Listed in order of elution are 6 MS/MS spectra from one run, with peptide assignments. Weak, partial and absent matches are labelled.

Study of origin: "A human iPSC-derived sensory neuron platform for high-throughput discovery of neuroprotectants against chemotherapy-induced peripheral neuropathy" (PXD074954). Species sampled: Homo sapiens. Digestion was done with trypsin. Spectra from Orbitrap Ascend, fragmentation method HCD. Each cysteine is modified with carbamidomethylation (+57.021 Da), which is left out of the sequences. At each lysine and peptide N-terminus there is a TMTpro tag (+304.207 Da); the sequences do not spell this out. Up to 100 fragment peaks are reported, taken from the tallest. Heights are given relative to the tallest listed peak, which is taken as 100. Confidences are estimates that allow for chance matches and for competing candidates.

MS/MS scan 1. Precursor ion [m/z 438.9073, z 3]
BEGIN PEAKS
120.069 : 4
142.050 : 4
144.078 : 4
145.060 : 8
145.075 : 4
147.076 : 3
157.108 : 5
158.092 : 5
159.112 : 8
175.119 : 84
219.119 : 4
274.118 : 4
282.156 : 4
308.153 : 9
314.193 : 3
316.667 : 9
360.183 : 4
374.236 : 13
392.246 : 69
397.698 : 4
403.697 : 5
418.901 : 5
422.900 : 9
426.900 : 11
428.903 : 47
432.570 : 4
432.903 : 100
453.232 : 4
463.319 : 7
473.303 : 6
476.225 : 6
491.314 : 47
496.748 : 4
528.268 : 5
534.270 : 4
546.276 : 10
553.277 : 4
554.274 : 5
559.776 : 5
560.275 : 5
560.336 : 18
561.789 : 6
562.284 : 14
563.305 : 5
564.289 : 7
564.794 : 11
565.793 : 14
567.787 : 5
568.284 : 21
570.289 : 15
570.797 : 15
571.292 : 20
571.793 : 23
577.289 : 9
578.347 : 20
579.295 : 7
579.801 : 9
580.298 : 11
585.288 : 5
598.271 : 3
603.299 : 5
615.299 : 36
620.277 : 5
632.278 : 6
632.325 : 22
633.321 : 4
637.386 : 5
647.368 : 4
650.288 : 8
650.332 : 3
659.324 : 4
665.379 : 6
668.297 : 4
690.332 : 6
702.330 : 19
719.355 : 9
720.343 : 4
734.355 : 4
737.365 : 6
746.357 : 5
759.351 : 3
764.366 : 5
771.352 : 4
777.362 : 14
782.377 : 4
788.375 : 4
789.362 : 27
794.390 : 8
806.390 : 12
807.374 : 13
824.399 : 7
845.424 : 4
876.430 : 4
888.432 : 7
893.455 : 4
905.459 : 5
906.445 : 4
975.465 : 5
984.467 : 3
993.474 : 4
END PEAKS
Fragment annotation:
mz,ion
175.119,y1
563.305,y4
282.156,y4++
650.332,y5
737.365,y6
824.399,y7
392.246,b1
491.314,b2
578.347,b3
665.379,b4
570.797,b8++
157.108,y1-H2O
158.092,y1-NH3
314.193,y2-NH3
546.276,y4-NH3
632.325,y5-H2O
316.667,y5-H2O++
719.355,y6-H2O
720.343,y6-NH3
360.183,y6-H2O++
806.390,y7-H2O
807.374,y7-NH3
403.697,y7-H2O++
905.459,y8-H2O
906.445,y8-NH3
453.232,y8-H2O++
473.303,b2-H2O
560.336,b3-H2O
647.368,b4-H2O
562.284,b8-NH3++
463.319,a2
637.386,a4
432.903,p-H2O+++
476.225,int(SS[Dehydrated]YR)
Peptide: SVSSSS[Dehydrated]YRR
Estimated confidence: 0.80
Close rivals: SVSSS[Dehydrated]SYRR, probability 0.05

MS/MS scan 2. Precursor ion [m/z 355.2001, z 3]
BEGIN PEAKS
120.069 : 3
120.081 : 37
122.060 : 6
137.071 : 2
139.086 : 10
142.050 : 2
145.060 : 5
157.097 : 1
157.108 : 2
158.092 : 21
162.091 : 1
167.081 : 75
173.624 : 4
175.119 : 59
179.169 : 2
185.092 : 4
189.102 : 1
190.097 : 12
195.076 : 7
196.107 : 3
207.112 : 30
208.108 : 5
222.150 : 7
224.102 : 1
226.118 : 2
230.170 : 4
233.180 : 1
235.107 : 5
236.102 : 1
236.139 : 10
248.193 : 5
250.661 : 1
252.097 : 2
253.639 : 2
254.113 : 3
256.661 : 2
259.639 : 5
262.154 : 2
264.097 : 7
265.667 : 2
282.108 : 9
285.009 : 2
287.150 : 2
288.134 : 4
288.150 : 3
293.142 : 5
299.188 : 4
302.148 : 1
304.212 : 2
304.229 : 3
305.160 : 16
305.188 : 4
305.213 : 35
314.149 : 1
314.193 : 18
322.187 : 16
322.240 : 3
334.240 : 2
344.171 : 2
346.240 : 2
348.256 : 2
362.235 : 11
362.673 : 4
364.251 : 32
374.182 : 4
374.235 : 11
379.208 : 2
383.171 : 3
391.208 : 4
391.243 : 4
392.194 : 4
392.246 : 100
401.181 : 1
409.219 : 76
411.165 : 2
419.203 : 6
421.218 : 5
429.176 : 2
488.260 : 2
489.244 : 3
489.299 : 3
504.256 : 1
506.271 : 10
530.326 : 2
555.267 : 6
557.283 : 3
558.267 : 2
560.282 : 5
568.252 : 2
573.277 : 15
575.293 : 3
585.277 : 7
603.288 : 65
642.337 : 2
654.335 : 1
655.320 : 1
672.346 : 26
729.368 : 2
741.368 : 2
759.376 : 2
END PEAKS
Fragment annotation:
mz,ion
175.119,y1
322.187,y2
409.219,y3
506.271,y4
253.639,y4++
575.293,y5
288.150,y5++
672.346,y6
392.246,b1
489.299,b2
157.108,y1-H2O
158.092,y1-NH3
305.160,y2-NH3
391.208,y3-H2O
392.194,y3-NH3
196.107,y3-H2O++
488.260,y4-H2O
489.244,y4-NH3
557.283,y5-H2O
558.267,y5-NH3
654.335,y6-H2O
655.320,y6-NH3
364.251,a1
530.326,a3
139.086,int(PS[Dehydrated]-CO)
157.097,int(PS-CO)
167.081,int(PS[Dehydrated])
185.092,int(PS)
207.112,int(SF-CO)
235.107,int(SF)
236.102,int(S[Dehydrated]PS-H2O)
254.113,int(S[Dehydrated]PS)
401.181,int(S[Dehydrated]PSF)
120.081,Imm-F
305.213,cleaved tag
Peptide: SPS[Dehydrated]PSFR
Estimated confidence: 0.90

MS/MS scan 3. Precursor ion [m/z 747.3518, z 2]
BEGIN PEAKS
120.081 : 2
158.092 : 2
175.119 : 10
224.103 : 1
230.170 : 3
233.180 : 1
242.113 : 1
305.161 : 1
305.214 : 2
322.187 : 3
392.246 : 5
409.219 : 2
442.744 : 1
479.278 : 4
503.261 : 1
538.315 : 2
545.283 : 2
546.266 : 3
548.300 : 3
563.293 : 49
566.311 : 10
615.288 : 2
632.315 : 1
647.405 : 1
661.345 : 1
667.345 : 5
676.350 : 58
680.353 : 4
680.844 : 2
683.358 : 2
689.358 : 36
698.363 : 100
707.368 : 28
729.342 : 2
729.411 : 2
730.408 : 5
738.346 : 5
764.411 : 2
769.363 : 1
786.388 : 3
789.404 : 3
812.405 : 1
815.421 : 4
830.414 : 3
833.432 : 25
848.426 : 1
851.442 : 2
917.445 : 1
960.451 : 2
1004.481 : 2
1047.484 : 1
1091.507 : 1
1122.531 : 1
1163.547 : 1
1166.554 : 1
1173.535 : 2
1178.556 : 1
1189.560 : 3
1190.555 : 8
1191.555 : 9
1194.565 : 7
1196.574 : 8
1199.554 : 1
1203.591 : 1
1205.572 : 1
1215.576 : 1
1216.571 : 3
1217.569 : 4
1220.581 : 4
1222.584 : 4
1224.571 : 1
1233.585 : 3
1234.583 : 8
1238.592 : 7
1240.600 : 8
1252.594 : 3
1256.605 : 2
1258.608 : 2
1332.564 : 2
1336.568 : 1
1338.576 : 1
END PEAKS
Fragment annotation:
mz,ion
175.119,y1
322.187,y2
409.219,y3
563.293,y5
392.246,b1
479.278,b2
566.311,b3
764.411,b5
158.092,y1-NH3
305.161,y2-NH3
545.283,y5-H2O
546.266,y5-NH3
632.315,y6-H3PO4
830.414,y8-H3PO4
917.445,y9-H3PO4
1004.481,y10-H3PO4
548.300,b3-H2O
833.432,b6-H3PO4
538.315,a3
698.363,p-H3PO4++
738.346,p-H2O++
224.103,int(PGS-H2O)
242.113,int(PGS)
120.081,Imm-F
305.214,cleaved tag
Peptide: SSSPTS[Phospho]PGSFR
Estimated confidence: 0.99

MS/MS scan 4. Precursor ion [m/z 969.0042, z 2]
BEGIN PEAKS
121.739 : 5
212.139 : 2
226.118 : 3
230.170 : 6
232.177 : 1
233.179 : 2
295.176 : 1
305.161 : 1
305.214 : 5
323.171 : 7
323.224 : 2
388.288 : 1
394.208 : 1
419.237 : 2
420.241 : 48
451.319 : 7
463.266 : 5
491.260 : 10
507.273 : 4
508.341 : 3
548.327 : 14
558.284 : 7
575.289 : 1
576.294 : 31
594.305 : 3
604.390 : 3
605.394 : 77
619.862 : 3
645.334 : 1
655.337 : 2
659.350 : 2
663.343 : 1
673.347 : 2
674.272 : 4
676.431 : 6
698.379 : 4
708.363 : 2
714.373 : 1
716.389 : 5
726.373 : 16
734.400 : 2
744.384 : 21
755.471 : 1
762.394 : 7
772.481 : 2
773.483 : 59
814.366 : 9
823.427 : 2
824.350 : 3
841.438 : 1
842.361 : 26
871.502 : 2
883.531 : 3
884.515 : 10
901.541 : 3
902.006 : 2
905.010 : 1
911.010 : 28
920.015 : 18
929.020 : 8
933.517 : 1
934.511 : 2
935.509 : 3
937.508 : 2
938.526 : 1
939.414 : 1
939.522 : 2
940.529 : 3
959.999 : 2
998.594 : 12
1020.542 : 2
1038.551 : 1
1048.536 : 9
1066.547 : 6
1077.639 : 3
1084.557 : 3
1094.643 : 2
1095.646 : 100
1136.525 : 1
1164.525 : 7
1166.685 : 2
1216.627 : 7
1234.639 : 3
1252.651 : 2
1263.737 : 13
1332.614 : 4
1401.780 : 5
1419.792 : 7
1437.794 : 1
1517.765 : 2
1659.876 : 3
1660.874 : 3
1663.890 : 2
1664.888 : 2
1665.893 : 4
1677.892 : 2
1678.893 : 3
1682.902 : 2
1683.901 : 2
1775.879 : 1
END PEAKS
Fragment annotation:
mz,ion
451.319,y1
508.341,y2
605.394,y3
676.431,y4
773.483,y5
901.541,y6
998.594,y7
1095.646,y8
548.327,y8++
1166.685,y9
1263.737,y10
1517.765,y12
420.241,b1
674.272,b3
842.361,b5
939.414,b6
1164.525,b8
1332.614,b10
884.515,y6-NH3
1419.792,y12-H3PO4
576.294,b3-H3PO4
673.347,b4-H3PO4
744.384,b5-H3PO4
824.350,b5-H2O
841.438,b6-H3PO4
1066.547,b8-H3PO4
1234.639,b10-H3PO4
814.366,a5
1136.525,a8
920.015,p-H3PO4++
959.999,p-H2O++
226.118,int(PQ)
323.171,int(PPQ)
394.208,int(APPQ)
491.260,int(PAPPQ)
305.214,cleaved tag
Peptide: N[Deamidated]S[Phospho]SPAPPQPAPGK
Estimated confidence: 0.90

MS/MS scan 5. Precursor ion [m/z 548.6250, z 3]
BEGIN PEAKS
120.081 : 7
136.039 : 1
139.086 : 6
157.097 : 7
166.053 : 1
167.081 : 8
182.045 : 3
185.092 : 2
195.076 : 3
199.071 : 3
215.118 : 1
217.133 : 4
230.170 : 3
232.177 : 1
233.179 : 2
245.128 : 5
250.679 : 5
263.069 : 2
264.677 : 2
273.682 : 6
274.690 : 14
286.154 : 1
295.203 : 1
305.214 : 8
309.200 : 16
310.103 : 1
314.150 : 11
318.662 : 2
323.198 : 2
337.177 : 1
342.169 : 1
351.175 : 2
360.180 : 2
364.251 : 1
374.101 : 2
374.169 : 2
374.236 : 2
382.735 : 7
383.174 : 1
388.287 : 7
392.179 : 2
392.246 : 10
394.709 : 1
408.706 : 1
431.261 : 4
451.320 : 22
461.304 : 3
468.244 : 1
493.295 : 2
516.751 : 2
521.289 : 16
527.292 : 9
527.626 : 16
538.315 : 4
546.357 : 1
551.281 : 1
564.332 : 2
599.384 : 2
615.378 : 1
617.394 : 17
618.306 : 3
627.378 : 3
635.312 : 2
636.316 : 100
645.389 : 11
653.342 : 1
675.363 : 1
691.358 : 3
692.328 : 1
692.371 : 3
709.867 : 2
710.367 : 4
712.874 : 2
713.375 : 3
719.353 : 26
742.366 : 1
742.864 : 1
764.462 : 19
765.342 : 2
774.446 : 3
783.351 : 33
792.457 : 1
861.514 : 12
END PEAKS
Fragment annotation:
mz,ion
451.320,y1
274.690,y2++
617.394,y3
309.200,y3++
764.462,y4
382.735,y4++
861.514,y5
431.261,y5++
392.246,b1
521.289,b2
636.316,b3
783.351,b4
599.384,y3-H2O
618.306,b3-H2O
719.353,b4-CH4SO
765.342,b4-H2O
364.251,a1
493.295,a2
527.292,p-CH4SO+++
139.086,int(S[Dehydrated]P-CO)
167.081,int(S[Dehydrated]P)
217.133,int(PF-CO)
245.128,int(PF)
263.069,int(DM[Oxidation])
314.150,int(PFS[Dehydrated])
120.081,Imm-F
305.214,cleaved tag
527.626,p-CH4SO+++ iso1
Peptide: SEDM[Oxidation]PFS[Dehydrated]PK
Estimated confidence: 0.90

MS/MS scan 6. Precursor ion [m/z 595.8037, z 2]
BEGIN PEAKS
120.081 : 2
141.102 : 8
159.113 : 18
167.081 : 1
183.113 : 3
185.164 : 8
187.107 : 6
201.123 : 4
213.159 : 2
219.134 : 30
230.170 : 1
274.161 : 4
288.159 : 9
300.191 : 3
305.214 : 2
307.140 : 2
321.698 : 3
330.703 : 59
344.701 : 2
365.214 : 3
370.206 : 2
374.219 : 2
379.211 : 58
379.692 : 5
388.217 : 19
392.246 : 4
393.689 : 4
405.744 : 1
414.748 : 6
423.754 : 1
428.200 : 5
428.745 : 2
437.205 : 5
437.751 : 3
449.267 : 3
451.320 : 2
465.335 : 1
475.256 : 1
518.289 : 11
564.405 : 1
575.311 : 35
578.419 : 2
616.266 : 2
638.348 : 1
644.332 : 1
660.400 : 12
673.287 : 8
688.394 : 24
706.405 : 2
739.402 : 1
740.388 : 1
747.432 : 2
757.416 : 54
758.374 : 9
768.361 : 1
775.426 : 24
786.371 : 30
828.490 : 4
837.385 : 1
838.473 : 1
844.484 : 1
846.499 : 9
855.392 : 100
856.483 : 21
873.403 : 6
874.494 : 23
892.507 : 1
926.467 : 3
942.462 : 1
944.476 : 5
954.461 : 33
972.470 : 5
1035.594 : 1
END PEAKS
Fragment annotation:
mz,ion
219.134,y2
392.246,b1
449.267,b2
616.266,b3
673.287,b4
786.371,b5
873.403,b6
972.470,b7
201.123,y2-H2O
300.191,y3-H2O
518.289,b3-H3PO4
575.311,b4-H3PO4
688.394,b5-H3PO4
768.361,b5-H2O
775.426,b6-H3PO4
855.392,b6-H2O
874.494,b7-H3PO4
954.461,b7-H2O
758.374,a5
944.476,a7
159.113,int(SV-CO)
185.164,int(VI-CO)
187.107,int(SV)
213.159,int(VI)
305.214,cleaved tag
Peptide: SGS[Phospho]GISVIS
Estimated confidence: 0.99